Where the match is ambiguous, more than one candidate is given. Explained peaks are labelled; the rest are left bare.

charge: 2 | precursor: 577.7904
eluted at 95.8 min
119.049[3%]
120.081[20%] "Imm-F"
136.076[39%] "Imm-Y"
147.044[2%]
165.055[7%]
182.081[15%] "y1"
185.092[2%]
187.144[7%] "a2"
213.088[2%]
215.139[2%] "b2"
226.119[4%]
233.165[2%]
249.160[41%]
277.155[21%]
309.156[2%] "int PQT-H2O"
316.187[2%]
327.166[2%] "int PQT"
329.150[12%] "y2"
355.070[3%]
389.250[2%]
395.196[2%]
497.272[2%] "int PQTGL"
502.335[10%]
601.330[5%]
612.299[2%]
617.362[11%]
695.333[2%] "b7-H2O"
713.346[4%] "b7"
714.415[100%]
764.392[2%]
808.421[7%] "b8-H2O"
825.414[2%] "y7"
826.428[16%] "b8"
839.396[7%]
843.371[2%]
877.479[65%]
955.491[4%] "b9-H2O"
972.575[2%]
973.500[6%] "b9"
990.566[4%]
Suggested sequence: TLDPQTGLFY, probability 0.99
Molecular formula: C54H79N11O17; Mass error: +0.6 ppm; Bond coverage: 5 of 9; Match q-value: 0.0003; Protein: BRCA2-interacting transcriptional repressor EMSY (EMSY, Q7Z589); Position in protein: 930-939; Protein's organism: Homo sapiens; Precursor neutral mass: 1153.566 Da
Probable co-eluting peptide: YLYPDITRL, charge 2, m/z 577.32; its peaks: b2 277.155, y3 389.250, y4 502.335, y5 617.362, y6 714.415, y7 877.479, y8 990.566

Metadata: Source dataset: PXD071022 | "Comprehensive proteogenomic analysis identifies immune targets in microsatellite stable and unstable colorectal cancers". The sample under study is from Homo sapiens. Sample details: material: primary tumor tissue (colon); clinical group: colorectal adenocarcinoma; extract: HLA class I peptides (W6/32 immunoprecipitation). Sample preparation did not include digestion with a protease. What were the spectra measured on? Orbitrap Ascend.